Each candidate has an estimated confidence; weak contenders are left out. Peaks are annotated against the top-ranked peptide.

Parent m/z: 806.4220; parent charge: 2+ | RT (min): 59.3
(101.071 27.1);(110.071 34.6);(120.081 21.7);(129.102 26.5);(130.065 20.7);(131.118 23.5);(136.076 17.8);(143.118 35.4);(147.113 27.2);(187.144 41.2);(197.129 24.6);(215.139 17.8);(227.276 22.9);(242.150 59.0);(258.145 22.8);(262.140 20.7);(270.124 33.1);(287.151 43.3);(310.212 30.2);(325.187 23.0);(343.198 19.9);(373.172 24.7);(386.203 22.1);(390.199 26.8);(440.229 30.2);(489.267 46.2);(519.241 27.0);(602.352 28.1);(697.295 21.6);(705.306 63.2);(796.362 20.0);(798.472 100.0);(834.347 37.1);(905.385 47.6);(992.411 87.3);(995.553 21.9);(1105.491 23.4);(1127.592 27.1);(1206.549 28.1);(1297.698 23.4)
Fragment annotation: 147.113 -> y1, 262.140 -> y2, 390.199 -> y3, 489.267 -> y4, 602.352 -> y5, 798.472 -> y7, 1127.592 -> y10, 1297.698 -> y12, 129.102 -> y1-H2O, 373.172 -> y3-NH3, 697.295 -> b6-H2O, 796.362 -> b7-H2O, 101.071 -> a1, 287.151 -> a2, 310.212 -> internal PVI
Top hit: QWGIDDVPVIVQDK
ID confidence: 99%
Monoisotopic mass: 1610.8304 Da; Precursor mass error: -0.6 ppm; Bonds covered: 8 of 13; Measured neutral mass: 1610.829 Da; Residues the ladder does not order: Q1-W2, G3-I4, D5-V7, P8-V9
Likely interfering peptide: LQTLGLTQGTVVTISAEGEDEQK [z=3] - 242.150 -> b2, 343.198 -> b3, 519.241 -> y4, 705.306 -> y6, 834.347 -> y7, 905.385 -> y8, 992.411 -> y9, 1206.549 -> y11

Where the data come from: Protease: trypsin. Fragmentation type: HCD.